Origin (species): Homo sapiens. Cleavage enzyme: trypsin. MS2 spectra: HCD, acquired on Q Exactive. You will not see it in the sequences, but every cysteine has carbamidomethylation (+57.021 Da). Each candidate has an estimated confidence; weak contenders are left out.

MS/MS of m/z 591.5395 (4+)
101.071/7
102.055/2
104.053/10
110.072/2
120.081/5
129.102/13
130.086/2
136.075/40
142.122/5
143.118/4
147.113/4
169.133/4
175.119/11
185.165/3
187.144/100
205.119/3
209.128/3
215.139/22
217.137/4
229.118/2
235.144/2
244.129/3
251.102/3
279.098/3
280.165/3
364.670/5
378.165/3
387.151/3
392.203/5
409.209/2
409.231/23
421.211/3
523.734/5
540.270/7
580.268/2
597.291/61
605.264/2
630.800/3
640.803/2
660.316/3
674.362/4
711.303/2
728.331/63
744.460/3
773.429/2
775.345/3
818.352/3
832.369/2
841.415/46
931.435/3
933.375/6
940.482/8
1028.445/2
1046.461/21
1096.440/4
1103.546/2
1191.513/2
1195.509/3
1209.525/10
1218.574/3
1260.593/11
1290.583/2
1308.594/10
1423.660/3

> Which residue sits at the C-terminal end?
Arginine (R)

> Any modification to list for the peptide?
Yes; deamidation on N9.

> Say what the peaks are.
175.119,y1 +R
409.231,y3 +PH
205.119,y3++
540.270,y4 +M
597.291,y5 +G
728.331,y6 +M
364.670,y6++
841.415,y7 +I
421.211,y7++
940.482,y8 +V
1103.546,y9 +Y
1218.574,y10 +D
215.139,b2 +TI
1260.593,b12
630.800,b12++
1423.660,b13 +Y
392.203,y3-NH3
580.268,y5-NH3
711.303,y6-NH3
187.144,a2
229.118,internal ID
244.129,internal DK
251.102,internal DY-CO
279.098,internal DY
378.165,internal VDY
387.151,internal N(deam)GVD
102.055,E immonium
104.053,M immonium
110.072,H immonium
136.075,Y immonium

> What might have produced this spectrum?
TIIDKSSEN(deam)GVDYVIMGMPHR
Chance of being right: 0.85

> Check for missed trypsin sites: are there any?
The sequence shows 1: after K5.

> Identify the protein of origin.
2-oxoglutarate dehydrogenase complex component E1 (OGDH, Q02218), residues 292 to 312.